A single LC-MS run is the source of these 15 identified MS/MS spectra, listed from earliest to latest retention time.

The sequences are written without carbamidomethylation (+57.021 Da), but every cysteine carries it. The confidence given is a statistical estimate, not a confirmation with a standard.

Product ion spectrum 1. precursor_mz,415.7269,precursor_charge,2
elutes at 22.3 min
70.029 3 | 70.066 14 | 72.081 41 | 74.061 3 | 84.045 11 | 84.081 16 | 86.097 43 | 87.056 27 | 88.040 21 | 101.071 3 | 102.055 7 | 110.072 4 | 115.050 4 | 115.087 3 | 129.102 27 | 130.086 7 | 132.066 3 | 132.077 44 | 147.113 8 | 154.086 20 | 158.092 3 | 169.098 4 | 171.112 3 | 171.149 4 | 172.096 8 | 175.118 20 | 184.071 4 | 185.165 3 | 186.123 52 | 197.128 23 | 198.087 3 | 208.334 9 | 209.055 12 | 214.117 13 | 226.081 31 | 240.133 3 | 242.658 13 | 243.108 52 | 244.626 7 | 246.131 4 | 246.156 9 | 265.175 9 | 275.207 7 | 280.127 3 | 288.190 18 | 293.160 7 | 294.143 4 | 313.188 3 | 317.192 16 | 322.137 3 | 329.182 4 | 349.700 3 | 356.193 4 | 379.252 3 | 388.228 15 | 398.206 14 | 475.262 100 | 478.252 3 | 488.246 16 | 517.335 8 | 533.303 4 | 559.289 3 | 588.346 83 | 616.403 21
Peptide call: NQISAAAR - 0.99
Calculated mass: 829.4406 Da | Residues the ladder does not order: N1-Q2
Interpreted peaks:
mz,ion
84.045,immonium Q-NH3
86.097,immonium L/I
87.056,a1
101.071,immonium Q
158.092,y1-NH3
175.118,y1
214.117,int(AAA)
226.081,b2-NH3
243.108,b2
246.156,y2
317.192,y3
329.182,int(QIS)
349.700,y7-H2O²⁺
356.193,b3
388.228,y4
475.262,y5
588.346,y6

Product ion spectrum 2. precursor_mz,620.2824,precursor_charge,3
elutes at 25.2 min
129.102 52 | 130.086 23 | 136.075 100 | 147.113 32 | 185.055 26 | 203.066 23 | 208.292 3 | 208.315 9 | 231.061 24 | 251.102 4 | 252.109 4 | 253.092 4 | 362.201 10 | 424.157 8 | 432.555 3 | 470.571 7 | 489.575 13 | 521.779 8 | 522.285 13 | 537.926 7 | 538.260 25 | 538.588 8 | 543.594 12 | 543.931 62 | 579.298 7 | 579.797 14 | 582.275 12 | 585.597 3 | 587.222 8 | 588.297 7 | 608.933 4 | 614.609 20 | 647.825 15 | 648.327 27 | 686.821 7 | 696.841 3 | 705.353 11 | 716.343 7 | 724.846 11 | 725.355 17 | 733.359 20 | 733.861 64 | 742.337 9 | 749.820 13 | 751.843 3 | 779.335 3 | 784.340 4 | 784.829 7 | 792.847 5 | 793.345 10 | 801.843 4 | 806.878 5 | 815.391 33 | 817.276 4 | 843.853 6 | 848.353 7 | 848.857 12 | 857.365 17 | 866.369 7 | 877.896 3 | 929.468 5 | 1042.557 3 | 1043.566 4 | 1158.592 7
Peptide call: DDYGNHDLANRPESQK - 0.99
Calculated mass: 1857.8242 Da | Residues the ladder does not order: G4-N5, A9-R11, P12-E13
Interpreted peaks:
mz,ion
129.102,y1-H2O
130.086,y1-NH3
136.075,immonium Y
147.113,y1
203.066,a2
231.061,b2
362.201,y3
424.157,int(GNHD)
521.779,y9²⁺
543.594,y14³⁺
579.298,y10²⁺
588.297,y5
614.609,p-NH3³⁺
647.825,y11²⁺
724.846,y13-NH3²⁺
733.359,y13²⁺
784.340,b14-NH3²⁺
792.847,b14²⁺
793.345,b14²⁺ M+1
817.276,b7
848.353,b15-NH3²⁺
848.857,b15-NH3²⁺ M+1
929.468,y8
1042.557,y9
1043.566,y9 M+1

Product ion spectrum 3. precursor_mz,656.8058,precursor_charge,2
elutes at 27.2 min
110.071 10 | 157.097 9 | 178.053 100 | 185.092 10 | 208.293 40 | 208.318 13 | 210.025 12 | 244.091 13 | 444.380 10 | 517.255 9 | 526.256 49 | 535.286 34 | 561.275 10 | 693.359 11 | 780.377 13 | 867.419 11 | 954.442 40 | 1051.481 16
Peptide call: SSSPSSSGTPSFGK - 0.90
Calculated mass: 1311.5943 Da | Residues the ladder does not order: G8-T9, P10-K14
Interpreted peaks:
mz,ion
157.097,int(SP-CO)
185.092,int(SP)
244.091,b3-H2O
517.255,y11-H2O²⁺
526.256,y11²⁺
535.286,y5
693.359,y7
780.377,y8
867.419,y9
954.442,y10

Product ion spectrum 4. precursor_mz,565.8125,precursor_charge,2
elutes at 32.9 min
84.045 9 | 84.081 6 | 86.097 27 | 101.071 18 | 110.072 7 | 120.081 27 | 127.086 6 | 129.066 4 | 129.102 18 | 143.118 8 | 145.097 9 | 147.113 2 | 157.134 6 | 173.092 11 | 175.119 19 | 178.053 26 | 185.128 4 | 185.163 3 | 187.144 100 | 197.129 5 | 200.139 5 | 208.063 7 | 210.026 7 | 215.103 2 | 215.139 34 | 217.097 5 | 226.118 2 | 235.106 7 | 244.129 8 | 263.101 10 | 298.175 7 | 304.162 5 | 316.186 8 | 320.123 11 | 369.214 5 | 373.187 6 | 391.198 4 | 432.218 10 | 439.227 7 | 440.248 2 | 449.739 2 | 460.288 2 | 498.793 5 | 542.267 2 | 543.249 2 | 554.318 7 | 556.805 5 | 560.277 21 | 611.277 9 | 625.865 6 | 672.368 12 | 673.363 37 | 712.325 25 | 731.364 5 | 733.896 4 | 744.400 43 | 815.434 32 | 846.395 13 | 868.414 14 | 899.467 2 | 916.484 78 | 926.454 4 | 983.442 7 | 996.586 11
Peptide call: TLTAALQQER - 0.99
Calculated mass: 1129.6091 Da | Residues the ladder does not order: T1-L2
Interpreted peaks:
mz,ion
84.045,immonium E-H2O
86.097,immonium L/I
101.071,immonium Q
145.097,int(TA-CO)
157.134,int(AL-CO)
173.092,int(TA)
175.119,y1
185.128,int(AL)
187.144,a2
197.129,b2-H2O
215.139,b2
226.118,int(TAA-H2O)
244.129,int(TAA)
298.175,b3-H2O
304.162,y2
316.186,b3
369.214,b4-H2O
432.218,y3
440.248,b5-H2O
449.739,y8-H2O²⁺
542.267,y4-H2O
543.249,y4-NH3
556.805,p-H2O²⁺
560.277,y4
673.363,y5
744.400,y6
815.434,y7
916.484,y8

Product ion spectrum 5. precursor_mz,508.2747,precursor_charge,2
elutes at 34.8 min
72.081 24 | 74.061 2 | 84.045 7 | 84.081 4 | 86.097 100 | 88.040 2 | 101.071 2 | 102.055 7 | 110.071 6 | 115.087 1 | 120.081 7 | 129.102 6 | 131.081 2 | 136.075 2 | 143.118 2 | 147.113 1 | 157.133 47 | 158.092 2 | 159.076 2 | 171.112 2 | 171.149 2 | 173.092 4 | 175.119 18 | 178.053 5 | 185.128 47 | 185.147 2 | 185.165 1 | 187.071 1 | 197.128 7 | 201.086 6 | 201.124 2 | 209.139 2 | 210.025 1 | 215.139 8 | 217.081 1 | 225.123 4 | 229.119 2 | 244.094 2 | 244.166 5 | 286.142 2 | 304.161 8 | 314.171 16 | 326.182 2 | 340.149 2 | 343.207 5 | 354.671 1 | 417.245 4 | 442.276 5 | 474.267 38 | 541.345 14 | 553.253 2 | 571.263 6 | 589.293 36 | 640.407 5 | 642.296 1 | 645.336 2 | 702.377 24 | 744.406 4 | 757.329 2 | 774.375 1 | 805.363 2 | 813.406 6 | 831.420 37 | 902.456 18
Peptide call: LAEIDGIER - 0.99
Calculated mass: 1014.5346 Da | Residues the ladder does not order: none
Interpreted peaks:
mz,ion
84.045,immonium E-H2O
86.097,immonium L/I
88.040,immonium D
102.055,immonium E
143.118,int(GI-CO)
157.133,a2
158.092,y1-NH3
171.112,int(GI)
173.092,int(AE-CO)
175.119,y1
185.128,b2
201.086,int(AE)
201.124,int(ID-CO)
229.119,int(ID)
286.142,y5-H2O²⁺
304.161,y2
314.171,b3
417.245,y3
474.267,y4
589.293,y5
702.377,y6
813.406,y7-H2O
831.420,y7
902.456,y8
Further peaks fit a co-eluting peptide: HQGTFADQVVVPAR/3 at m/z 508.94, with y3 343.207, y4 442.276, y5 541.345, b5 571.263, b6 642.296, b7 757.329

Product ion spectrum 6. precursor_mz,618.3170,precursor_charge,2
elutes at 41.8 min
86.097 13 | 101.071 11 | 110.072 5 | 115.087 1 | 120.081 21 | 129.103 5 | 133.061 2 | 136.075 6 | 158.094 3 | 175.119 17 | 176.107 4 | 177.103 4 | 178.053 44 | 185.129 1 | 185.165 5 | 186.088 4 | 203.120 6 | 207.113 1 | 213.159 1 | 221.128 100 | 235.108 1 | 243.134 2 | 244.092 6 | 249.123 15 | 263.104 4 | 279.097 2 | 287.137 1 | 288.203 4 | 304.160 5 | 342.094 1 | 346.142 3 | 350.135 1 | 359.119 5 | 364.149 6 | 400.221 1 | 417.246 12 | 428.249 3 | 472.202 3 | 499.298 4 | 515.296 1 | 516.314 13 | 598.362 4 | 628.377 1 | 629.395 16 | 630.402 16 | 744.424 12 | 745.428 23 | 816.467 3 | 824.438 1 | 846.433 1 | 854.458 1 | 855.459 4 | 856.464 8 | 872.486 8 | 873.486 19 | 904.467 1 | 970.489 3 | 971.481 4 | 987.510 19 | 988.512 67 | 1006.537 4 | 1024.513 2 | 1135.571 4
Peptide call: TFDQDLVLER - 0.99
Calculated mass: 1234.6194 Da | Residues the ladder does not order: T1-F2
Interpreted peaks:
mz,ion
86.097,immonium L/I
101.071,immonium Q
120.081,immonium F
158.094,y1-NH3
175.119,y1
185.165,int(LV-CO)
213.159,int(LV)
221.128,a2
235.108,int(FD-CO)
243.134,int(LE)
244.092,int(DQ)
249.123,b2
263.104,int(FD)
287.137,y2-NH3
304.160,y2
346.142,b3-H2O
359.119,int(DQD)
364.149,b3
400.221,y3-NH3
417.246,y3
472.202,int(DQDL)
516.314,y4
629.395,y5
744.424,y6
855.459,y7-NH3
872.486,y7
970.489,y8-NH3
987.510,y8

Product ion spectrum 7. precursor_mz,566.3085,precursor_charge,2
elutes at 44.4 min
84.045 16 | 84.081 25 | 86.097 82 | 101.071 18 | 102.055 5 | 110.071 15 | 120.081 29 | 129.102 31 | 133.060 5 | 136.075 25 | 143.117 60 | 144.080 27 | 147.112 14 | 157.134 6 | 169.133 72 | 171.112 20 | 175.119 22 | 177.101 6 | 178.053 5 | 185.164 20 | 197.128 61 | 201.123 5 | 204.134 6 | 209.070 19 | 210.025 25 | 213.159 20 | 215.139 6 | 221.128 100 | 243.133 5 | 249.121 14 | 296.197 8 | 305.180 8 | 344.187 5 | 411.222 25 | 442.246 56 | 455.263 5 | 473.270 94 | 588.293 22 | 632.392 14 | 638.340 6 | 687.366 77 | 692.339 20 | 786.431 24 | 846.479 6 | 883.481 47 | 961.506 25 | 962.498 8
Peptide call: TFPVVDPATGK - 0.99
Calculated mass: 1130.5972 Da | Residues the ladder does not order: T1-F2, P7-A8
Interpreted peaks:
mz,ion
84.081,immonium K-NH3
120.081,immonium F
129.102,y1-H2O
147.112,y1
169.133,int(PV-CO)
197.128,int(PV)
204.134,y2
221.128,a2
249.121,b2
296.197,int(PVV)
305.180,y3
344.187,y7²⁺
411.222,int(PVVD)
442.246,y9²⁺
455.263,y5-H2O
473.270,y5
588.293,y6
687.366,y7
786.431,y8
883.481,y9

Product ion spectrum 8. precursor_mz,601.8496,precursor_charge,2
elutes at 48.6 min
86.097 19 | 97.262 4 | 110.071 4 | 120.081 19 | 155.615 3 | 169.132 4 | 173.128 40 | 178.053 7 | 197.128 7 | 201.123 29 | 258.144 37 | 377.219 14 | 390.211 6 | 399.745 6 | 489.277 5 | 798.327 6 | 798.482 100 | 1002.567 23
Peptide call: SLGFPVLVGASR - 0.90
Calculated mass: 1201.6819 Da | Residues the ladder does not order: S1-L2, P5-L7, G9-R12
Interpreted peaks:
mz,ion
86.097,immonium L/I
120.081,immonium F
169.132,int(PV-CO)
173.128,a2
197.128,int(PV)
201.123,b2
258.144,b3
390.211,y4
399.745,y8²⁺
489.277,y5
798.482,y8
1002.567,y10

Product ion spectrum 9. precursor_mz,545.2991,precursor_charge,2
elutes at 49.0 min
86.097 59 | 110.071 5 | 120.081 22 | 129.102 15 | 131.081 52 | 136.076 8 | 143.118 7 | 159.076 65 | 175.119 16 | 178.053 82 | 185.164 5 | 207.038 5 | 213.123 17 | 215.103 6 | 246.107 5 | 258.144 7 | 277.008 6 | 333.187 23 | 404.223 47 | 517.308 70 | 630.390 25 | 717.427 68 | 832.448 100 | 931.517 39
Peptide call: SAVDSLLASAR - 0.99
Calculated mass: 1088.5826 Da | Residues the ladder does not order: S1-A2, S9-A10
Interpreted peaks:
mz,ion
86.097,immonium L/I
131.081,a2
159.076,b2
175.119,y1
215.103,int(VD)
258.144,b3
333.187,y3
404.223,y4
517.308,y5
630.390,y6
717.427,y7
832.448,y8
931.517,y9

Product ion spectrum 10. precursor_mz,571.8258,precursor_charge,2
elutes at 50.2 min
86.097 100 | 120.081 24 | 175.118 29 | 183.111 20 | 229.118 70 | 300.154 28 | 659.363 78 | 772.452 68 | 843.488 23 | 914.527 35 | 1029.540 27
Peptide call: LDAAIEELLR - 0.99
Calculated mass: 1141.6343 Da | Residues the ladder does not order: L1-D2, E6-L9
Interpreted peaks:
mz,ion
86.097,immonium L/I
175.118,y1
229.118,b2
300.154,b3
659.363,y5
772.452,y6
843.488,y7
914.527,y8

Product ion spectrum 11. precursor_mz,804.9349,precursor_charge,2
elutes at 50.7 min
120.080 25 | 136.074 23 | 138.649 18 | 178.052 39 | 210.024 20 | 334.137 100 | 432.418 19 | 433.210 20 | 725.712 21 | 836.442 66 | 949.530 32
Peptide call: AFDVQVLGTM[Oxidation]GLLTK - 0.90
Calculated mass: 1607.8593 Da | Residues the ladder does not order: A1-D3, Q5-V6, G8-K15
Interpreted peaks:
mz,ion
120.080,immonium F
334.137,b3
433.210,b4
836.442,y8
949.530,y9

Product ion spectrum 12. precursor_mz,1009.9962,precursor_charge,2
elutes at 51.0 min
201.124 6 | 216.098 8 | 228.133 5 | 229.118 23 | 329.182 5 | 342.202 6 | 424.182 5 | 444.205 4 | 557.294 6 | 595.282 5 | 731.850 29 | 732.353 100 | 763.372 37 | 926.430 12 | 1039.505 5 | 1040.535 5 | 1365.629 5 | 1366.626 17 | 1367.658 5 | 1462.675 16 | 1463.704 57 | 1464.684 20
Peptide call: DLINTPPNDLYPASFADR - 0.90
Calculated mass: 2017.9745 Da | Residues the ladder does not order: D1-L2, N4-T5, P7-D9, P12-A13, S14-R18
Interpreted peaks:
mz,ion
201.124,a2
229.118,b2
329.182,int(INT)
342.202,b3
424.182,int(PPND)
557.294,b5
595.282,y5
731.850,y13²⁺
763.372,y7
926.430,y8
1039.505,y9
1365.629,y12
1462.675,y13

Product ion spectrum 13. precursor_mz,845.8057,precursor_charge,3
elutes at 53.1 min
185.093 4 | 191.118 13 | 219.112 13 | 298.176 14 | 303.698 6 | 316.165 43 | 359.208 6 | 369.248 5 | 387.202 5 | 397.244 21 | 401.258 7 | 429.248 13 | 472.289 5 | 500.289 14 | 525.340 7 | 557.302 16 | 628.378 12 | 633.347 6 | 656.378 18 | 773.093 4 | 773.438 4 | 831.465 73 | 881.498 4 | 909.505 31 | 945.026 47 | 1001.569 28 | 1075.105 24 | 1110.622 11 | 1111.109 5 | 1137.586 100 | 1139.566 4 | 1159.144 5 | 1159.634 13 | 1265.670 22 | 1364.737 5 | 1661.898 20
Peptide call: FAPAFLAGVPSLVKPASSTAYLTAR - 0.90
Calculated mass: 2534.3897 Da | Residues the ladder does not order: F1-A2, G8-V9, P10-L12, P15-R25
Interpreted peaks:
mz,ion
185.093,int(PS)
191.118,a2
219.112,b2
298.176,int(PSL)
316.165,b3
359.208,a4
387.202,b4
397.244,int(VPSL)
429.248,int(PAFL)
500.289,int(PAFLA)
525.340,int(PSLVK)
633.347,y12²⁺
831.465,y16²⁺
909.505,y18²⁺
945.026,y19²⁺
1001.569,y20²⁺
1075.105,y21²⁺
1110.622,y22²⁺
1137.586,y11
1159.144,y23²⁺
1265.670,y12
1364.737,y13
1661.898,y16

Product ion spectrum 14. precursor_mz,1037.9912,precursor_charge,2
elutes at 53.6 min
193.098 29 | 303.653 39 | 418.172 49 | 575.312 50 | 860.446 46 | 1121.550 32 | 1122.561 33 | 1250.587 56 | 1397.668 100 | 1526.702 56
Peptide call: GYQSIEFENFGLDLAESR - 0.90
Calculated mass: 2073.9643 Da | Residues the ladder does not order: G1-I5, N9-F10, G11-D13, L14-R18
Interpreted peaks:
mz,ion
193.098,a2
418.172,b4-H2O
575.312,y5
860.446,y8
1121.550,y10
1122.561,y10 M+1
1250.587,y11
1397.668,y12
1526.702,y13

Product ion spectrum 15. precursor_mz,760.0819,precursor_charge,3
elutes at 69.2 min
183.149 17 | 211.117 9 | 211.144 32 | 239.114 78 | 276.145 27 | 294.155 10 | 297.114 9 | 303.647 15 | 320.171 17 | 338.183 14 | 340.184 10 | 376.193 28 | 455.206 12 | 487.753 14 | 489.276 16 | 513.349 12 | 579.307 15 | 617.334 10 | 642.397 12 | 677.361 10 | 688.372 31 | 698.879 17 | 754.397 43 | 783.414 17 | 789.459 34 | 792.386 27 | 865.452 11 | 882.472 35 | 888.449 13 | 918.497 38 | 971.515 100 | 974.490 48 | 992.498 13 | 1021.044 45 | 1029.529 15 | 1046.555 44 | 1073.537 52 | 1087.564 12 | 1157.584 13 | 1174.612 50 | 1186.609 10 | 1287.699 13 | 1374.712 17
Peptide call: QGQLGIWVPLLGQEAAQIGSGR - 0.90
Calculated mass: 2277.2230 Da | Residues the ladder does not order: Q1-W7, P9-L10, G12-Q13, E14-A15, G19-R22
Interpreted peaks:
mz,ion
297.114,b3-NH3
376.193,y4
489.276,y5
617.334,y6
688.372,y7
698.879,y14²⁺
754.397,p-NH3³⁺
783.414,b7
865.452,b8-NH3
882.472,b8
888.449,y9
1073.537,y11
1186.609,y12
Further peaks fit a co-eluting peptide: HTVPLEDLSIQQEFERPLK/3 at m/z 760.41, with b2 239.114, b3 338.183, y4 513.349, b6 677.361, y6 789.459, b7 792.386, y7 918.497, b9 992.498, y8 1046.555, y9 1174.612, y10 1287.699

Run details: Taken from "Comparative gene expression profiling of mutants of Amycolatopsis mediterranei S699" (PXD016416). The sample under study is from Amycolatopsis mediterranei S699. The sample: material: cells. The sample was digested using trypsin. Data acquired on Q Exactive.